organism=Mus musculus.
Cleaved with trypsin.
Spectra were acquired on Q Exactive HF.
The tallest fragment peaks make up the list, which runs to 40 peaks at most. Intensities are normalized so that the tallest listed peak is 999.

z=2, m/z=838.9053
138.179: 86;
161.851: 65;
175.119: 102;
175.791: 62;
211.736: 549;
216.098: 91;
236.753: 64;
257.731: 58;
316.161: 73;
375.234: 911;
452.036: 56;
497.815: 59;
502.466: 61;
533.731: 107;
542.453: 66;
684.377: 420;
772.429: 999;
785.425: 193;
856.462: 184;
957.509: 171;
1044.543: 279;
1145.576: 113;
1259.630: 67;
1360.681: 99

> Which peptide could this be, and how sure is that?
#1 MANTNTSTATPQGQVR (confident)

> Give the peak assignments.
175.119 is y1 +R; 684.377 is y6; 785.425 is y7 +T; 856.462 is y8 +A; 957.509 is y9 +T; 1044.543 is y10 +S; 1259.630 is y12 +NT; 1360.681 is y13 +T

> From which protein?
E1A-binding protein p400 (Ep400, Q8CHI8), residues 1487 to 1502.

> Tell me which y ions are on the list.
y1, y6, y7, y8, y9, y10, y12 and y13.

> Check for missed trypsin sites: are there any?
Missed sites: 0.